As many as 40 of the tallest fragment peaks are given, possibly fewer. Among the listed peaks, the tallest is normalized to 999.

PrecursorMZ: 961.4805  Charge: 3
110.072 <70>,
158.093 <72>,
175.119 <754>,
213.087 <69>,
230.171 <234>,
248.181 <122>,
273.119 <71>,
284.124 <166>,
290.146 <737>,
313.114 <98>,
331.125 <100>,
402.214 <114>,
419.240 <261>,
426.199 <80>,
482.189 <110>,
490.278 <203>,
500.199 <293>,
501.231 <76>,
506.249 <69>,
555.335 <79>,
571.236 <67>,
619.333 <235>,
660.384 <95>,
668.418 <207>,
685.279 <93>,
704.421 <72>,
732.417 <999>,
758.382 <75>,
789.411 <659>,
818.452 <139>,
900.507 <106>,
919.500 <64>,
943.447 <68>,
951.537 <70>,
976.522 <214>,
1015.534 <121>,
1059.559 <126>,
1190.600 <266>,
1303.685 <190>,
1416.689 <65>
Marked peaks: y1-NH3 (158.09); y1 (175.12); intact tag (230.17); internal-PAD (284.12); y3-NH3 (402.21); y3 (419.24); y4 (490.28); internal-PADTD (500.20); b2 (506.25); b3-CH4SO (555.34); internal-PADTDA (571.24); b3 (619.33); y6 (660.38); b4-CH4SO (668.42); a4 (704.42); b4 (732.42); y8 (818.45); b6 (900.51); y9 (919.50); b7-CH4SO (951.54); y10 (976.52); b7 (1015.53); y12-CH4SO (1190.60); y13-CH4SO (1303.69); b11 (1416.69)
ID: [TMT6plex]-EM[Oxidation]LLPADTDANVIM[Oxidation]MGTGTGIAPFR (confidence 55%); [TMT6plex]-EM[Oxidation]LLPADTDANVIMM[Oxidation]GTGTGIAPFR (confidence 40%)
Localization is not certain.
Source protein: Ferredoxin--NADP reductase (Synpcc7942_0978, Q31PL1)
Location: 239-263
Species: Synechococcus elongatus
Neutral mass: 2881.420 Da

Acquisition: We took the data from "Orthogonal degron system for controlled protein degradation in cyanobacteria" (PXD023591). Source organism: Synechococcus elongatus PCC 7942 = FACHB-805. Recorded for this sample: strain: PCC 7942; method: TMT labelling, nanoLC-MS/MS Q Exactive HF-X, HCD DDA; mixed conditions: uninduced, 2 h induced, 4 h induced degron system (3 replicates each). For digestion, trypsin was used.